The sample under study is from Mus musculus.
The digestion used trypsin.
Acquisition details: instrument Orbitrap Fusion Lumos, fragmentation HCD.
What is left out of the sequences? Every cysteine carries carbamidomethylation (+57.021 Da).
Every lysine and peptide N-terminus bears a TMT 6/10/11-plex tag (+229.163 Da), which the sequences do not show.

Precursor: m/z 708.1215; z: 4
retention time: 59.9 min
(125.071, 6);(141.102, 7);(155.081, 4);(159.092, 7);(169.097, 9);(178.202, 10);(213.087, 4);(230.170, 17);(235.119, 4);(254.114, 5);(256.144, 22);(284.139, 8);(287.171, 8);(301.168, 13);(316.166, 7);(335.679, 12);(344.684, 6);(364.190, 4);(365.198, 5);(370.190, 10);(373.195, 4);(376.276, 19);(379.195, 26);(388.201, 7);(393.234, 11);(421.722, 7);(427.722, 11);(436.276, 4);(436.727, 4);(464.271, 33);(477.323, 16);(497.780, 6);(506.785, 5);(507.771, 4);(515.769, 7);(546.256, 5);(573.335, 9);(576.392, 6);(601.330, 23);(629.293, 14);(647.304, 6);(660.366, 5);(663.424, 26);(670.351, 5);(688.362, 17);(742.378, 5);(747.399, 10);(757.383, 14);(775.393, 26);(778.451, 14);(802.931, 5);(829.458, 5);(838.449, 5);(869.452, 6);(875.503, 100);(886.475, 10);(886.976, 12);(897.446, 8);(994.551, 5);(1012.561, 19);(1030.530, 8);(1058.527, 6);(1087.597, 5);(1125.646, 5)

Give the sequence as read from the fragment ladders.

Given a precursor m/z of 708.1215 and a charge of 4+, the neutral mass equals 2828.457 Da.

y series read C-terminus first; origin at water plus a proton (19.018):
y1 376.276: +357.258 = K(+229.16)
y2 477.323: +101.047 = T
y3 576.392: +99.069 = V
y4 663.424: +87.032 = S
y5 778.451: +115.027 = D
y6 875.503: +97.052 = P
y7 1012.561: +137.058 = H
y8 1125.646: +113.085 = L/I
Difference between MH+ and the last y ion: 1703.82 = a gap (residues unknown)

b series | from N-terminus | start H+ (1.007):
b1 393.234: +392.227 = Y with the terminal +229.16
b2 464.271: +71.037 = A
b3 601.330: +137.059 = H
b4 688.362: +87.032 = S
b5 775.393: +87.031 = S
b7 1058.527: +283.134 = perhaps P + W (order unknown)

Across the two ladders, b 1058.527 to the complement of y 1125.646: 646.30 = a gap (residues unknown)

What the steps support is YAHSS{283.134}{646.30}LHPDSVTK; they leave the rest open. Leu and Ile weigh the same, so both are written L.

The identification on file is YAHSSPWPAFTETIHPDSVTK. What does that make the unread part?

283.134: PW, 283.132 by calculation
646.30: PAFTET, 646.296 by calculation
Peptide mass: 2828.454 Da (calculated).

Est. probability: 99%
Peaks accounted for: y6 875.503; b2 464.271; y4 663.424; b5 775.393; b5-18^2+ 379.195; b3 601.330; internal PW-28 256.144; y7 1012.561; y1 376.276; whole tag 230.170; b4 688.362; y2 477.323; b5-18 757.383; y5 778.451; b3^2+ 301.168; y14^2+ iso1 886.976; b4-18^2+ 335.679; b6-18^2+ 427.722; b1 393.234; y14^2+ 886.475; a5 747.399; internal PA 169.097; a3 573.335; internal PW 284.139; a7 1030.530; internal PA-28 141.102; imm(W) 159.092; b5^2+ 388.201; internal PAF 316.166; internal PAFTET 647.304; b7 1058.527; y3 576.392; b4^2+ 344.684; y7-18^2+ 497.780; y8 1125.646; a4 660.366; y7-18 994.551; y7^2+ 506.785; b4-18 670.351; internal PAFTE 546.256; a2 436.276; internal PD 213.087; b6^2+ 436.727; internal HP 235.119